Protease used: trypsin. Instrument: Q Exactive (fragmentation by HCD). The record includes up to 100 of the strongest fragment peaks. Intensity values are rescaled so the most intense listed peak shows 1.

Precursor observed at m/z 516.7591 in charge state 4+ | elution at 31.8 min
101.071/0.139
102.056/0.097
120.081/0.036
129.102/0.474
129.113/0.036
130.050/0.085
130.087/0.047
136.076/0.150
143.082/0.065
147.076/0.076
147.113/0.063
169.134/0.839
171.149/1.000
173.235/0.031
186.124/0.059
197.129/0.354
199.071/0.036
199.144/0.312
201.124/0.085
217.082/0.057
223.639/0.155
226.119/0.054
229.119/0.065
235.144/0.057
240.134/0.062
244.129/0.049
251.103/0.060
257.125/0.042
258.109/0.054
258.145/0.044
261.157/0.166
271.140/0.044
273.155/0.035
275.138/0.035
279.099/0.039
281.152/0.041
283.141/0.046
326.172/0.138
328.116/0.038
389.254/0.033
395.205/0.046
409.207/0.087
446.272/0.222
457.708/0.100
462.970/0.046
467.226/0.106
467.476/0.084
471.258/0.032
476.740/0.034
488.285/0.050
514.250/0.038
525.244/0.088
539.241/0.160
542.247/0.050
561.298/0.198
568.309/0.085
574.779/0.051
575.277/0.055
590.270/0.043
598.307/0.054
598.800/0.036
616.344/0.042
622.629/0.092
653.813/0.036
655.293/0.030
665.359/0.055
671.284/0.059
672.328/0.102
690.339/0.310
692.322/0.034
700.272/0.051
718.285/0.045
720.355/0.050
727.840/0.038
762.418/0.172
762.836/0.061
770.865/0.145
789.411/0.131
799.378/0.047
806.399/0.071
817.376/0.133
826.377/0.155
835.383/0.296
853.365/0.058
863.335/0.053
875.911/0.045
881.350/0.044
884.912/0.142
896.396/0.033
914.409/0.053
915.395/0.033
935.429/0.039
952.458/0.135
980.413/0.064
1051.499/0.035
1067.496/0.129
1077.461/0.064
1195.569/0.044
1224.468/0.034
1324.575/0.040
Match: VVPVESEEKDYVEDGKNK (confident, 99%)
PTMs: none
Formula: C89H142N22O34
Theoretical neutral mass: 2063.0059 Da
Explained intensity: 71%
Assignments: 102.056 -> E immonium | 129.102 -> y1-H2O | 130.087 -> y1-NH3 | 136.076 -> Y immonium | 147.113 -> y1 | 169.134 -> int VP-CO | 171.149 -> a2 | 186.124 -> int GK | 197.129 -> int VP | 199.071 -> int ES-H2O | 199.144 -> b2 | 201.124 -> int VE-CO | 217.082 -> int ES | 223.639 -> y4++ | 229.119 -> int VE | 240.134 -> int EK-H2O | 244.129 -> y2-NH3 | 251.103 -> int DY-CO | 258.145 -> int EK | 261.157 -> y2 | 279.099 -> int DY | 281.152 -> y5++ | 326.172 -> int PVE | 389.254 -> y3 | 395.205 -> y7++ | 446.272 -> y4 | 467.226 -> y16++++ | 467.476 -> y16++++ M+1 | 476.740 -> y8++ | 514.250 -> y13+++ | 525.244 -> y9-H2O++ | 542.247 -> int PVESE | 561.298 -> y5 | 590.270 -> y15+++ | 598.307 -> y10++ | 622.629 -> y16+++ | 653.813 -> y11-H2O++ | 671.284 -> int PVESEE | 672.328 -> y6-H2O | 690.339 -> y6 | 770.865 -> y13++ | 789.411 -> y7 | 826.377 -> y14-H2O++ | 835.383 -> y14++ | 875.911 -> y15-H2O++ | 884.912 -> y15++ | 935.429 -> y8-NH3 | 952.458 -> y8 | 1067.496 -> y9